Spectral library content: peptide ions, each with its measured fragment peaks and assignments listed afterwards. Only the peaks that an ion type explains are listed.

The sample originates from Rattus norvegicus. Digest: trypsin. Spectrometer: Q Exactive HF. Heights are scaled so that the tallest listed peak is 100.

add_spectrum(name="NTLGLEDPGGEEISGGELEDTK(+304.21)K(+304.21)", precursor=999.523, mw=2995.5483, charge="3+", peakList=[(188.103,5.6,"a2"),(198.087,5.5,"b2-H2O"),(216.098,13.4,"b2"),(311.171,5.9,"b3-H2O"),(329.182,4.5,"b3"),(341.145,5.1,"int PGGE"),(368.193,3.4,"b4-H2O"),(369.177,3.5,"b4-NH3"),(386.203,12.3,"b4"),(451.320,6.5,"y1"),(470.188,7.5,"int PGGEE"),(583.272,3.8,"int PGGEEI"),(883.621,3.7,"y2"),(984.670,15.1,"y3"),(1099.697,8.1,"y4"),(1228.740,7.6,"y5"),(1341.823,9.4,"y6"),(1470.865,3.4,"y7"),(1527.887,8.0,"y8"),(1584.909,20.1,"y9"),(1671.940,42.6,"y10"),(1785.024,16.0,"y11"),(1914.067,12.7,"y12"),(2043.110,5.1,"y13"),(2100.129,10.7,"y14"),(2157.153,11.9,"y15"),(2236.195,12.9,"y16-H2O"),(2254.206,100.0,"y16"),(2369.232,12.2,"y17"),(2480.265,3.5,"y18-H2O"),(2498.277,6.1,"y18"),(2668.384,5.3,"y20")])
Reliability: 99%

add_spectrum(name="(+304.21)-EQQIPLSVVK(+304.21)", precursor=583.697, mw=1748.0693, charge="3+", peakList=[(159.113,3.2,"int SV-CO"),(183.149,18.4,"int IP-CO"),(187.108,2.1,"int SV"),(211.144,10.6,"int IP"),(280.165,21.8,"int PLS-H2O"),(298.176,11.3,"int PLS"),(305.215,6.4,"intact tag"),(397.244,3.0,"int PLSV"),(434.257,18.9,"b1"),(451.320,38.6,"y1"),(534.321,3.0,"a2"),(544.305,4.2,"b2-H2O"),(550.389,50.0,"y2"),(562.316,25.7,"b2"),(649.457,11.7,"y3"),(662.379,12.2,"a3"),(690.374,100.0,"b3"),(718.477,1.6,"y4-H2O"),(736.489,31.3,"y4"),(775.463,12.3,"a4"),(803.458,59.5,"b4"),(849.573,6.1,"y5"),(928.616,2.9,"y6-H2O"),(946.626,26.8,"y6"),(1082.616,4.2,"b7-H2O")])
Reliability: 99%

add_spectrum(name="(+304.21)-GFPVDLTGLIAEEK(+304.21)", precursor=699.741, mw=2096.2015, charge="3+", peakList=[(120.081,11.5,"Imm-F"),(185.128,2.4,"int IA"),(197.128,3.0,"int PV"),(305.215,4.6,"intact tag"),(312.156,18.7,"int PVD"),(451.320,28.1,"y1"),(509.305,30.4,"b2"),(562.352,4.2,"y2-H2O"),(580.363,21.8,"y2"),(606.357,9.7,"b3"),(677.431,2.4,"a4"),(691.396,5.4,"y3-H2O"),(705.426,27.3,"b4"),(762.433,3.1,"y4-H2O"),(780.443,46.0,"y4"),(820.453,100.0,"b5"),(893.527,12.8,"y5"),(933.537,19.6,"b6"),(1063.631,2.7,"y7"),(1073.595,41.4,"b8-H2O"),(1091.607,32.6,"b8"),(1176.696,2.5,"a9"),(1204.691,10.6,"b9")])
Reliability: 99%

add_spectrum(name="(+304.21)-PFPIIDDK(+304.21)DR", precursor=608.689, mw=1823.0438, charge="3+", peakList=[(120.081,38.4,"Imm-F"),(175.119,100.0,"y1"),(305.214,60.2,"intact tag"),(521.340,31.7,"a2"),(549.336,94.5,"b2"),(722.448,45.4,"y3"),(759.473,25.1,"b4"),(837.472,56.5,"y4"),(952.500,21.2,"y5"),(1065.587,29.9,"y6"),(1178.670,17.7,"y7"),(1275.722,43.3,"y8"),(1824.050,79.2,"precursor")])
Reliability: 99%

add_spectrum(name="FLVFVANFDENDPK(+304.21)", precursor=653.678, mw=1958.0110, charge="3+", peakList=[(120.081,33.9,"Imm-F"),(186.087,4.4,"int AN"),(219.149,7.9,"int VF-CO"),(230.077,1.8,"int ND"),(233.165,22.0,"a2"),(234.124,3.1,"int NF-CO"),(245.077,2.9,"int DE"),(247.144,10.2,"int VF"),(261.160,27.8,"b2"),(262.119,2.8,"int NF"),(263.103,2.8,"int FD"),(305.215,3.6,"intact tag"),(318.181,2.4,"int FVA"),(333.156,1.8,"int ANF"),(341.109,1.9,"int DEN-H2O"),(346.213,3.3,"int VFV"),(359.118,2.6,"int DEN"),(360.228,12.6,"b3"),(377.146,1.9,"int NFD"),(432.224,1.8,"int FVAN"),(451.320,31.4,"y1"),(459.297,1.7,"int LVFV"),(479.301,2.7,"a4"),(507.296,4.3,"b4"),(548.373,100.0,"y2"),(606.364,1.8,"b5"),(663.400,4.4,"y3"),(777.442,2.7,"y4"),(889.460,1.7,"y5-NH3")])
Reliability: 99%